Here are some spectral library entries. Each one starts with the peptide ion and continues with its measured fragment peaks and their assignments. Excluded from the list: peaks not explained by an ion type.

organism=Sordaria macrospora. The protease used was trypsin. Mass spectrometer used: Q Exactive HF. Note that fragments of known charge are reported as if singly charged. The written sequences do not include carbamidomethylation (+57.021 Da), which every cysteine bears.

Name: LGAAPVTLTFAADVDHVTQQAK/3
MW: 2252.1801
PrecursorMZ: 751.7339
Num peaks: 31
169.134 27 int. PV-CO
171.113 50 b2
197.129 36 int. PV
200.103 9 int. QA
242.150 74 b3
268.165 11 int. APV
280.165 13 int. PVT-H2O
285.192 20 a4
298.176 31 int. PVT
313.187 16 b4
411.261 8 int. PVTL
512.308 9 int. PVTLT
575.315 23 y5
641.822 10 y12++
674.382 11 y6
811.441 19 y7
926.470 18 y8
962.001 7 y18-H2O++
1025.537 14 y9
1140.561 25 y10
1211.600 42 y11
1282.634 42 y12
1429.709 54 y13
1530.755 74 y14
1643.845 27 y15
1726.872 9 y16-H2O
1744.885 76 y16
1843.957 15 y17
1923.000 8 y18-H2O
1941.006 100 y18
2012.040 7 y19
Estimated confidence: very strong, 99%

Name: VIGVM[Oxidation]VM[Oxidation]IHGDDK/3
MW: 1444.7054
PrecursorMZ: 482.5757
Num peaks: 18
110.072 21 imm. H
129.102 100 y1-H2O
130.087 12 y1-NH3
147.113 18 y1
185.165 57 a2
213.160 11 b2
262.140 23 y2
304.133 19 int. GVM[Oxidation]
434.189 16 y4
539.236 13 y9++
571.246 16 y5
684.330 9 y6
767.366 11 y7-CH4SO
831.369 13 y7
866.435 9 y8-CH4SO
930.438 13 y8
1013.471 19 y9-CH4SO
1233.560 12 y11
Estimated confidence: very strong, 99%